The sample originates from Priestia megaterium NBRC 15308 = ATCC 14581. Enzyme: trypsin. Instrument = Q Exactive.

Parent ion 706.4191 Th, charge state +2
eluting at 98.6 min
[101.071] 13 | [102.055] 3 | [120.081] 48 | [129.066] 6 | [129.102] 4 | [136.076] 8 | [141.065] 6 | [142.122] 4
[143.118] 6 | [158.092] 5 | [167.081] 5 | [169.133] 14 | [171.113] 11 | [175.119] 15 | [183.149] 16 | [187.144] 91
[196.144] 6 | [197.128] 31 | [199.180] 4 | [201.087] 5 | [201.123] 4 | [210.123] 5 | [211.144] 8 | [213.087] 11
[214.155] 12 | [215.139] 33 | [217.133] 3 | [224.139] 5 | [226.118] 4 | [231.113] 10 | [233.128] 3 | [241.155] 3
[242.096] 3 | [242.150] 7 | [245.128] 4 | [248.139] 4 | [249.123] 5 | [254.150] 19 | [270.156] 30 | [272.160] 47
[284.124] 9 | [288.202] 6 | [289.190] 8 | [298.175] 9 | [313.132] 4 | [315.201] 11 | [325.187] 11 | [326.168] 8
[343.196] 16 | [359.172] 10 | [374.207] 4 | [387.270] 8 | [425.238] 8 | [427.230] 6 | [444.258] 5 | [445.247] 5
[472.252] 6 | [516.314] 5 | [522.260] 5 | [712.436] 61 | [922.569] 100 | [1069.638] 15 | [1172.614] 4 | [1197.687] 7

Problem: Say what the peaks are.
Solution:
| m/z | ion |
|---|---|
| 101.071 | internal GA-CO |
| 102.055 | imm. E |
| 120.081 | imm. F |
| 129.066 | internal GA |
| 143.118 | internal LG-CO |
| 158.092 | y(1)-NH3 |
| 171.113 | internal LG |
| 175.119 | y(1) |
| 183.149 | internal PL-CO |
| 187.144 | a(2) |
| 197.128 | b(2)-H2O |
| 211.144 | internal PL |
| 215.139 | b(2) |
| 217.133 | internal FP-CO |
| 242.150 | internal LGA |
| 245.128 | internal FP |
| 254.150 | b(3)-H2O |
| 272.160 | b(3) |
| 288.202 | y(2) |
| 315.201 | a(4) |
| 325.187 | b(4)-H2O |
| 326.168 | internal PVE |
| 343.196 | b(4) |
| 387.270 | y(3) |
| 425.238 | internal PVEV |
| 472.252 | b(5)-H2O |
| 516.314 | y(4) |
| 712.436 | y(6) |
| 922.569 | y(8) |
| 1069.638 | y(9) |
| 1197.687 | y(11) |

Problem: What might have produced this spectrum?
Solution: TLGAFPLPVEVIR (prob. 99%)

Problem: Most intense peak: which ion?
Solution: The signal at m/z 922.569 is annotated y(8): the last 8 residues (PLPVEVIR), charge 1+.

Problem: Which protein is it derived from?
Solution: Ribose-5-phosphate isomerase A (rpiA, A0A0B6AM93), residues 124 to 136.

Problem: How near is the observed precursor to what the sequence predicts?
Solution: From the calculated m/z, 706.4190, an error of +0.1 ppm follows.